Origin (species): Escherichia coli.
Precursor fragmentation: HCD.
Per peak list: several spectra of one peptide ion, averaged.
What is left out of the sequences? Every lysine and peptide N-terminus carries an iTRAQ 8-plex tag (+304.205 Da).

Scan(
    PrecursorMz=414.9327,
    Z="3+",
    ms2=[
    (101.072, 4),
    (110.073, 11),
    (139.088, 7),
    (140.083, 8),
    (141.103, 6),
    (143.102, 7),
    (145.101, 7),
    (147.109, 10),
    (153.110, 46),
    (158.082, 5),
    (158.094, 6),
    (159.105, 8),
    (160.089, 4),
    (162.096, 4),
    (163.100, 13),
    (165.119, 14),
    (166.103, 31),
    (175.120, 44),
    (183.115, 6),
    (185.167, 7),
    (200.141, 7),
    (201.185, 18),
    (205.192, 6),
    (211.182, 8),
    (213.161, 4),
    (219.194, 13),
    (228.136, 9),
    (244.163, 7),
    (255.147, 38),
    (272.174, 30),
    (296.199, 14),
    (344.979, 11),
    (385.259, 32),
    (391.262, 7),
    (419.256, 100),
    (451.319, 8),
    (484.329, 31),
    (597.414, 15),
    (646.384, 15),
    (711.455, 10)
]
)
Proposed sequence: NINLVIPR
Reliability: near certain
Modifications: only the fixed ones; Intensity explained: 57%; Bonds covered: 7 of 7; Protein: UvrABC system protein A (uvrA, P0A698); Protein's organism: Escherichia coli; Residues the ladder does not order: none
Annotation: y1-NH3 at 158.09, y1 at 175.12, int LV-CO at 185.17, int IN-CO at 200.14, int LV at 213.16, int IN at 228.14, y2-NH3 at 255.15, y2 at 272.17, y3 at 385.26, a1 at 391.26, b1 at 419.26, y4 at 484.33, y5 at 597.41, b3 at 646.38, y6 at 711.46